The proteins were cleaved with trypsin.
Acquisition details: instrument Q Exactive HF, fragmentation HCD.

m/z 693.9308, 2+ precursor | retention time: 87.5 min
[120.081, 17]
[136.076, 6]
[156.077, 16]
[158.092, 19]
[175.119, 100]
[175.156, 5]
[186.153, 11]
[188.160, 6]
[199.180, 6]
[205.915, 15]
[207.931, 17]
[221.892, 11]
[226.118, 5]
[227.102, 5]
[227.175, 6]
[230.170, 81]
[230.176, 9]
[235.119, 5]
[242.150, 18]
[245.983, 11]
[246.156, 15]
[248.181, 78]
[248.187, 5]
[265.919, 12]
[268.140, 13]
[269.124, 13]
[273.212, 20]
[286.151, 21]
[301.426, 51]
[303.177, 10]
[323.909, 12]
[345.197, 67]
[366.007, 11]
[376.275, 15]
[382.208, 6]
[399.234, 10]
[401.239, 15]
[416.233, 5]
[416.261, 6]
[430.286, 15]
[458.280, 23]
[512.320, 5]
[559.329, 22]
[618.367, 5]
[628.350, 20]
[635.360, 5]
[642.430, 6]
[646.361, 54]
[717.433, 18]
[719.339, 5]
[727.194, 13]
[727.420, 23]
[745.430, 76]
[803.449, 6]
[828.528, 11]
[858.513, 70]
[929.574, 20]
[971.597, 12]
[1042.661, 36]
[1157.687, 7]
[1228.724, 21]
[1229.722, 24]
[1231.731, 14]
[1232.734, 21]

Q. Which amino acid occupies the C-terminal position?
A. Arginine (R)

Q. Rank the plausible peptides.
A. (tmt)-DLTSVLILQR
Conf.: 99%
Other possibilities: n/a

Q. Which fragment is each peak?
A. y1-NH3 (158.092), y1 (175.119), internal LI-CO (199.180), internal LI (227.175), whole tag (230.170), internal LQ (242.150), y2-NH3 (286.151), y2 (303.177), b1 (345.197), y3-NH3 (399.234), internal LTSV (401.239), y3 (416.261), a2 (430.286), b2 (458.280), y4-NH3 (512.320), b3 (559.329), a4 (618.367), b4-H2O (628.350), y5 (642.430), b4 (646.361), a5 (717.433), b5-H2O (727.420), b5 (745.430), y7 (828.528), b6 (858.513), y8 (929.574), b7 (971.597), y9 (1042.661)